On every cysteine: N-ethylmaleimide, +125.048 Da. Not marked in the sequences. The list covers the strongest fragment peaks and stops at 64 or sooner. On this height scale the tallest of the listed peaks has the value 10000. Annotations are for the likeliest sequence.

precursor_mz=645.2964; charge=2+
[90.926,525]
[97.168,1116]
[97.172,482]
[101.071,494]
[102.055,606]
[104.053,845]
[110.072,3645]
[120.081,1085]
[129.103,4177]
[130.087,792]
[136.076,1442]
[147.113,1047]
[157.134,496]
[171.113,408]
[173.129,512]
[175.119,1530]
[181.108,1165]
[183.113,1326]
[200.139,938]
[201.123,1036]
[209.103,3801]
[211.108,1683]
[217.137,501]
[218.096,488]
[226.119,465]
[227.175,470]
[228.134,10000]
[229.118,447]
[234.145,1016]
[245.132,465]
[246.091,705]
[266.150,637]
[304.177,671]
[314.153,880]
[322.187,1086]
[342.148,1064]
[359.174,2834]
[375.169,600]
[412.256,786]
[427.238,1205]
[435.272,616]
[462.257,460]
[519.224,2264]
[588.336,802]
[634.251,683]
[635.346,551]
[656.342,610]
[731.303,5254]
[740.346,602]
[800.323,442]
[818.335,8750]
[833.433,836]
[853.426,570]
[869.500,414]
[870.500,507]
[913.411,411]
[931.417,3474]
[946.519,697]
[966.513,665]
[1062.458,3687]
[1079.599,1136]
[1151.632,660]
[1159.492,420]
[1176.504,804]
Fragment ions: {"228.134": "b2", "818.335": "y7", "731.303": "y6", "129.103": "y1-H2O", "1062.458": "y9", "931.417": "y8", "359.174": "b3", "519.224": "y4", "211.108": "b2-NH3", "183.113": "internal LS-H2O", "342.148": "b3-NH3", "147.113": "y1", "201.123": "internal LS", "200.139": "a2", "104.053": "imm M", "1176.504": "y10", "130.087": "y1-NH3", "246.091": "internal NM", "634.251": "y5", "656.342": "b6", "375.169": "y2", "173.129": "internal LS-CO", "217.137": "internal ML-CO", "218.096": "internal NM-CO", "245.132": "internal ML", "800.323": "y7-H2O", "913.411": "y8-H2O"}
Sequence: LNMLSPDGSCK (prob. 99%)
Modified residues: only the fixed ones
Mass error: -0.7 ppm
Matched intensity: 62%
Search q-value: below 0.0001
Precursor neutral mass: 1288.578 Da

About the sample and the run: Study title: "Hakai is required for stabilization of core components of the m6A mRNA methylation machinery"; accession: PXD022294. Taxon: Drosophila melanogaster. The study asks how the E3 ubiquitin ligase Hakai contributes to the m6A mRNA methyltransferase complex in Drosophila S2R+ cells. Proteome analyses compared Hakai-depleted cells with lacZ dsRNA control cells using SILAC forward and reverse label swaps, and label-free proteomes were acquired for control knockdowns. Sample details: strain: S2R+; material: cells; genotype: control knockdown (lacZ dsRNA). Protease: trypsin. Note that the data were acquired on Q Exactive Plus with HCD fragmentation.